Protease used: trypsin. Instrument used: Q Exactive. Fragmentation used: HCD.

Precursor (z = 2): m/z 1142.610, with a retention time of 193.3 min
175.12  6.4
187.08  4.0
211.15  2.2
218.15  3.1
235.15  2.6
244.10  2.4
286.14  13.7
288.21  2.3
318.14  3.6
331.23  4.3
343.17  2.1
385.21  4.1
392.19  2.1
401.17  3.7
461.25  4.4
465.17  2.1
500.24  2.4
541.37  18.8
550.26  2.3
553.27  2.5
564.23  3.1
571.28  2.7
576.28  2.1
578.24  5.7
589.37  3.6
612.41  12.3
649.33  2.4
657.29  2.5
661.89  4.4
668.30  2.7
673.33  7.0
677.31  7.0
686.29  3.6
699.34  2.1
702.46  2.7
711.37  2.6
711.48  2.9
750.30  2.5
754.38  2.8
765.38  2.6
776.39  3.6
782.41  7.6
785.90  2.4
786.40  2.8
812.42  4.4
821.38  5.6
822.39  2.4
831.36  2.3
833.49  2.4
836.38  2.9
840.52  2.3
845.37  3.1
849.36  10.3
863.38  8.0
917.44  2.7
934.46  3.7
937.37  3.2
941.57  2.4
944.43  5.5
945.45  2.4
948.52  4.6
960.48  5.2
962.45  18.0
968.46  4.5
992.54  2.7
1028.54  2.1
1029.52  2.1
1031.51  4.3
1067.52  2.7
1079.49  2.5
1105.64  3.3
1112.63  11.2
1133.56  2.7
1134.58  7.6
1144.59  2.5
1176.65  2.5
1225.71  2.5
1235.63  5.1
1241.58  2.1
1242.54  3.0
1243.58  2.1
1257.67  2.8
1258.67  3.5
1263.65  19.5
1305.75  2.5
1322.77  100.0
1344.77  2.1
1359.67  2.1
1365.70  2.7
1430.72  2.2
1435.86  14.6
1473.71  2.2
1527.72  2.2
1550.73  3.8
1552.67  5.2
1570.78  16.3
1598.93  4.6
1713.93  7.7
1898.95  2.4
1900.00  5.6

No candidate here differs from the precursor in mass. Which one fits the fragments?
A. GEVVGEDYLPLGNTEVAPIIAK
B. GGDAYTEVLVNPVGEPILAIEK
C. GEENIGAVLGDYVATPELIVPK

Option: A; peptide: GEVVGEDYLPLGNTEVAPIIAK.

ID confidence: 0.99
Marked peaks: 1322.77: y13+, 541.37: y5+, 962.45: b9+, 1435.86: y14+, 286.14: b3+, 612.41: y6+, 1112.63: y11+, 849.36: b8+, 1713.93: y16+, 1900.00: y18+, 944.43: b9-H2O+, 1598.93: y15+, 661.89: y13++, 331.23: y3+, 385.21: b4+, 187.08: b2+, 401.17: internal VGED, 686.29: b7+, 218.15: y2+, 711.48: y7+, 571.28: b6+, 668.30: b7-H2O+, 553.27: b6-H2O+, 1225.71: y12+, 1305.75: y13-NH3+, 941.57: y9+, 831.36: b8-H2O+, 840.52: y8+